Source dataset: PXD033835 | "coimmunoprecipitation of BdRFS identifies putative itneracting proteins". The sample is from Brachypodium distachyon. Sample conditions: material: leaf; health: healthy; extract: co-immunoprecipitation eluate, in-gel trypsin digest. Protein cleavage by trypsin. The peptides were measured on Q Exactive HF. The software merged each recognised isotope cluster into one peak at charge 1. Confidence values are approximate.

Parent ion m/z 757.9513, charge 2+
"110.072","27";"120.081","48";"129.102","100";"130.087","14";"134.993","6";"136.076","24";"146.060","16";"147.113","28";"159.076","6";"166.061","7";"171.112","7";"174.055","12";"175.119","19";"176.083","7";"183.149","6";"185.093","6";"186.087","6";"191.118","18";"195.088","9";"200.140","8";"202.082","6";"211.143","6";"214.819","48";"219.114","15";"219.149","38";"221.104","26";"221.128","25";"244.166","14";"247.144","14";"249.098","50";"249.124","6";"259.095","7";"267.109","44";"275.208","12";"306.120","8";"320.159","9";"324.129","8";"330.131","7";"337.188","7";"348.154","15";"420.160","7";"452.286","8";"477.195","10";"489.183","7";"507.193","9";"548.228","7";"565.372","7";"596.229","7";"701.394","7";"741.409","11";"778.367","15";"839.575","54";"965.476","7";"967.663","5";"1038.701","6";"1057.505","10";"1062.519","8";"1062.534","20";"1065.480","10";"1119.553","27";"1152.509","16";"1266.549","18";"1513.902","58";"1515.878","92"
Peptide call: AFEEAKPVIAALKK
Estimated confidence: near certain
Also possible: -
Calculated monoisotopic mass: 1513.8868 Da
Precursor error: +0.8 ppm
Bonds covered: 7 of 13
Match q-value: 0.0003
Measured neutral mass: 1513.888 Da
Labelled peaks:
"110.072","27" (?);"120.081","48" (imm(F));"129.102","100" (y1-H2O);"130.087","14" (y1-NH3);"134.993","6" (?);"136.076","24" (?);"146.060","16" (?);"147.113","28" (y1);"159.076","6" (?);"166.061","7" (?);"171.112","7" (?);"174.055","12" (?);"175.119","19" (?);"176.083","7" (?);"183.149","6" (?);"185.093","6" (?);"186.087","6" (?);"191.118","18" (a2);"195.088","9" (?);"200.140","8" (?);"202.082","6" (?);"211.143","6" (?);"214.819","48" (?);"219.114","15" (b2);"219.149","38" (?);"221.104","26" (?);"221.128","25" (?);"244.166","14" (?);"247.144","14" (?);"249.098","50" (?);"249.124","6" (?);"259.095","7" (?);"267.109","44" (?);"275.208","12" (y2);"306.120","8" (?);"320.159","9" (a3);"324.129","8" (?);"330.131","7" (EEA internal);"337.188","7" (?);"348.154","15" (b3);"420.160","7" (?);"452.286","8" (PVIAA internal);"477.195","10" (b4);"489.183","7" (?);"507.193","9" (?);"548.228","7" (b5);"565.372","7" (PVIAAL internal);"596.229","7" (?);"701.394","7" (?);"741.409","11" (?);"778.367","15" (?);"839.575","54" (y8);"965.476","7" (?);"967.663","5" (y9);"1038.701","6" (y10);"1057.505","10" (?);"1062.519","8" (?);"1062.534","20" (?);"1065.480","10" (?);"1119.553","27" (?);"1152.509","16" (?);"1266.549","18" (?);"1513.902","58" (?);"1515.878","92" (?)